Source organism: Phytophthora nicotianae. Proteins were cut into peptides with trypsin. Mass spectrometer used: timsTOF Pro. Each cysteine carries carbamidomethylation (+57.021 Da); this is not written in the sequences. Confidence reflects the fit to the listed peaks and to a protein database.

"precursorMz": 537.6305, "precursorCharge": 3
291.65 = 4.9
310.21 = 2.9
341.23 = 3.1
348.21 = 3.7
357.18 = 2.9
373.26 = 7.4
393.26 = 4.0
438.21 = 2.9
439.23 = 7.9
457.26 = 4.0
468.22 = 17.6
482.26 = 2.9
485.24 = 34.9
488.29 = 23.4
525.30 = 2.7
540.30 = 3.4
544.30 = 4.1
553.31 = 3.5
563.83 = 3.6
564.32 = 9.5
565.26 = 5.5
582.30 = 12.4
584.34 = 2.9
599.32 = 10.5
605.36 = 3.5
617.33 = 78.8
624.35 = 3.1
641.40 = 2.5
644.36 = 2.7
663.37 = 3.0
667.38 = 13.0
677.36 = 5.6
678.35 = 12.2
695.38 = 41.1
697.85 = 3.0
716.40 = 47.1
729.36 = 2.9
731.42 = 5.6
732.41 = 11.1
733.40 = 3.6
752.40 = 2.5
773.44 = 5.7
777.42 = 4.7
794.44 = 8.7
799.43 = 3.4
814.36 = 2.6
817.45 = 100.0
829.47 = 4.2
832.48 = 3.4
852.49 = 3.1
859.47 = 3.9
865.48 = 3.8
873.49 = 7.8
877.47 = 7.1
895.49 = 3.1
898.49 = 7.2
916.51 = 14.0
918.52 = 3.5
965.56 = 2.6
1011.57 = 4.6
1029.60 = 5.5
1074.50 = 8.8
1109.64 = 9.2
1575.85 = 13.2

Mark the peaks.
m/z 310.21: internal-PLV
m/z 357.18: b_3
m/z 373.26: y_3
m/z 485.24: b_5
m/z 488.29: y_4
m/z 563.83: y_10++
m/z 565.26: b_6-NH3
m/z 582.30: b_6
m/z 599.32: y_5-H2O
m/z 617.33: y_5
m/z 667.38: a_7
m/z 677.36: b_7-H2O
m/z 678.35: b_7-NH3
m/z 695.38: b_7
m/z 716.40: y_6
m/z 733.40: y_14-NH3++
m/z 777.42: b_8-NH3
m/z 794.44: b_8
m/z 799.43: y_7-H2O
m/z 817.45: y_7
m/z 877.47: b_9-H2O
m/z 895.49: b_9
m/z 898.49: y_8-H2O
m/z 916.51: y_8
m/z 1029.60: y_9
m/z 1109.64: y_10-NH3

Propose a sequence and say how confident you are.
QVEGAPLVTVEDVVR (0.99)